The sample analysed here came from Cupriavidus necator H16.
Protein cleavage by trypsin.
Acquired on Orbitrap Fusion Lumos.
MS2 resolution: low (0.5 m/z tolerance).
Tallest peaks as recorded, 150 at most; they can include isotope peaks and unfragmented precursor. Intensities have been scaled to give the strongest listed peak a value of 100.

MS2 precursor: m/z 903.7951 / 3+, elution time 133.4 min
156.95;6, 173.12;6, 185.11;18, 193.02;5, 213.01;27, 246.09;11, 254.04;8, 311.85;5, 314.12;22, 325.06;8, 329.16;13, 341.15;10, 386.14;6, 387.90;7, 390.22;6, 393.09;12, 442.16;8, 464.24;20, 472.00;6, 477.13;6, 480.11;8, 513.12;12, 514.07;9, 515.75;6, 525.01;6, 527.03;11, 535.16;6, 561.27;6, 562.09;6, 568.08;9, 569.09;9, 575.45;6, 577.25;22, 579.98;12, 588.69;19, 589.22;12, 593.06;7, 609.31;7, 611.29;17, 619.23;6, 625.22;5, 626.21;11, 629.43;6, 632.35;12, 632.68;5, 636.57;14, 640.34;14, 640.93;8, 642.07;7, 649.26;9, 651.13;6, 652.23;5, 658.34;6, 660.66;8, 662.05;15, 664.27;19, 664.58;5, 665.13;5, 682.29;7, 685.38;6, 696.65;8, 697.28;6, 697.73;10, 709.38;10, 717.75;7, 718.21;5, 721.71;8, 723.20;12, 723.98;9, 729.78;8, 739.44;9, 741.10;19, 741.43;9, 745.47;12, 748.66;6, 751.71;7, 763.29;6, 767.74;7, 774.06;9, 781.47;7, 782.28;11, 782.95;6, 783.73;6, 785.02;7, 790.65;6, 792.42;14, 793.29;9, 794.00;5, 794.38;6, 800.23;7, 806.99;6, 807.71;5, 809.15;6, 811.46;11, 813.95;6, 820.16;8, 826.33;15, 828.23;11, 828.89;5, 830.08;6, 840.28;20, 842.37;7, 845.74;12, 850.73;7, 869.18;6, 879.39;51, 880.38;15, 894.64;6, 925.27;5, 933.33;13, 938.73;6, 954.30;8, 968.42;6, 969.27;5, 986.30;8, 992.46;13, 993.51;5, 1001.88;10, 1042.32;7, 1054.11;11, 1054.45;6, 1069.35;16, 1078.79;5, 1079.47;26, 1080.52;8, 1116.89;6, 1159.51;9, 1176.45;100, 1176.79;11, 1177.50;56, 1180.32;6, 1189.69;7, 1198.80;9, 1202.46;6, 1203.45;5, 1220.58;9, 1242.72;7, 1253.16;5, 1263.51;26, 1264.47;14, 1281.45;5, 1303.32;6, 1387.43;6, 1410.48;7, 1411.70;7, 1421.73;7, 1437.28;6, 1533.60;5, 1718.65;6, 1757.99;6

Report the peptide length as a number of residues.
A total of 27 residues.

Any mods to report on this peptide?
None.

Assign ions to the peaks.
a(2)+ at 185.11, b(2)+ at 213.01, y(2)+ at 246.09, b(3)+ at 314.12, y(3)+ at 393.09, y(4)+ at 464.24, y(5)+ at 577.25, y(11)++ at 588.69, y(12)++ at 632.35, y(6)+ at 664.27, y(7)+ at 792.42, y(7)+ iso1 at 793.29, y(16)++ at 828.23, b(9)+ at 840.28, y(8)+ at 879.39, y(8)+ iso1 at 880.38, y(9)+ at 992.46, y(9)+ iso1 at 993.51, b(11)+ at 1054.45, y(10)+ at 1079.47, y(10)+ iso1 at 1080.52, y(11)-NH3+ or b(24)++ at 1159.51, y(11)+ at 1176.45, y(24)++ at 1198.80, y(12)+ at 1263.51, y(12)+ iso1 at 1264.47, b(16)+ at 1533.60

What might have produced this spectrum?
VITPAGDGEITSGTFSPSLSQSIAFAR (confidence 0.99)